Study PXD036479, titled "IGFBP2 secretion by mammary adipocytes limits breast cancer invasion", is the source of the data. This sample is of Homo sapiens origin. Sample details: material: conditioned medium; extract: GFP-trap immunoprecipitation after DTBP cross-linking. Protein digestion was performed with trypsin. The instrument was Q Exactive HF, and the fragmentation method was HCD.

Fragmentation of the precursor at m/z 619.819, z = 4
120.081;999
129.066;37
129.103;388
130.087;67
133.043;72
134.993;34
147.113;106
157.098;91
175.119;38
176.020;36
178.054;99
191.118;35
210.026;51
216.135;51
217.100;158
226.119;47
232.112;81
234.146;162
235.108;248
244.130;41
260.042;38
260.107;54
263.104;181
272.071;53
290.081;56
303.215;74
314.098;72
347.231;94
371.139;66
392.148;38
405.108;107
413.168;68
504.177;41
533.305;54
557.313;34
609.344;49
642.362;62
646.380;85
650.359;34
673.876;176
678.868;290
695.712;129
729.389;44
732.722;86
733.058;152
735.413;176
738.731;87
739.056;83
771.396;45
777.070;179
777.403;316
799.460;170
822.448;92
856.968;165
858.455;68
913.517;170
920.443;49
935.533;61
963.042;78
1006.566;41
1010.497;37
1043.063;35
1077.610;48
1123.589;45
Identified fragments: 147.113 y1+, 234.146 y2+, 347.231 y3+, 646.380 y6+, 858.455 y8+, 557.313 y10++, 650.359 y11++, 678.868 y12++, 735.413 y13++, 799.460 y14++, 533.305 y14+++, 856.968 y15++, 913.517 y16++, 609.344 y16+++, 963.042 y17++, 642.362 y17+++, 1043.063 y18++, 695.712 y18+++, 738.731 y19+++, 777.070 y20+++, 263.104 b2+, 392.148 b3+, 129.103 y1-H2O+, 130.087 y1-NH3+, 216.135 y2-H2O+, 235.108 a2+, 232.112 int. C[Carbamidomethyl]V-CO, 244.130 int. DK, 260.107 int. C[Carbamidomethyl]V, 272.071 int. EC[Carbamidomethyl]-H2O, 290.081 int. EC[Carbamidomethyl], 405.108 int. DEC[Carbamidomethyl], 504.177 int. DEC[Carbamidomethyl]V, 120.081 imm(F), 133.043 imm(C(cam)), 777.403 y20+++ isotope
Likeliest peptide: FDEC[Carbamidomethyl]VLDKLGWVRPDLGELSK
Probability: 0.99
Not ruled out: n/a
Elemental formula: C111H174N28O34S
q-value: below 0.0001
Organism: Homo sapiens
Observed mass: 2475.247 Da